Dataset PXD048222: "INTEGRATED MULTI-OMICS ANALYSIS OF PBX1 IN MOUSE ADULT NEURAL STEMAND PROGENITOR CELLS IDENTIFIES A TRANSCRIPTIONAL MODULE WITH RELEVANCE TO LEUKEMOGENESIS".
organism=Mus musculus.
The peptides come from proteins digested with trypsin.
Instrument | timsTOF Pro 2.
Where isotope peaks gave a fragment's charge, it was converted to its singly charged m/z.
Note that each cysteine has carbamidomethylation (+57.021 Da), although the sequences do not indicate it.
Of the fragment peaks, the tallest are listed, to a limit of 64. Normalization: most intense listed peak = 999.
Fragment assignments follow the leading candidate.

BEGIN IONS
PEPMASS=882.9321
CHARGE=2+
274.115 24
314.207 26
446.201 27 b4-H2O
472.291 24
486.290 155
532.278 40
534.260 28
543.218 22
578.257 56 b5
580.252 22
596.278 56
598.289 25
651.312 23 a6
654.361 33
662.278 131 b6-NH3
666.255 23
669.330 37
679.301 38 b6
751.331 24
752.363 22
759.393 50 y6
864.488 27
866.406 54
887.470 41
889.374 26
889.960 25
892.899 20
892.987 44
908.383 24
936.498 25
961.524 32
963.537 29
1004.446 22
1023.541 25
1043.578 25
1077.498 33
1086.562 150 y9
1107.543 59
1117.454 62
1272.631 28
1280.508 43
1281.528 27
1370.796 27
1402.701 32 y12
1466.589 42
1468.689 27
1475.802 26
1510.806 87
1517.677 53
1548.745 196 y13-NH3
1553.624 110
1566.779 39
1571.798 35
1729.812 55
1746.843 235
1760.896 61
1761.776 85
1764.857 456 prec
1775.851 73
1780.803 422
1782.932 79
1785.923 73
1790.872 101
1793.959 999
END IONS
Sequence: QAYTNTPMVDNELLR (fairly confident)
Elemental formula: C75H121N21O26S | Calculated mass: 1763.8512 Da | Explained intensity: 23% | From protein: Zinc finger CCCH domain-containing protein 13 (Zc3h13, E9Q784) | Protein positions: 1678-1692 | Protein's organism: Mus musculus | Measured neutral mass: 1763.850 Da | Order taken from the database: Q1-Y3, T4-N5, P7-V9, D10-R15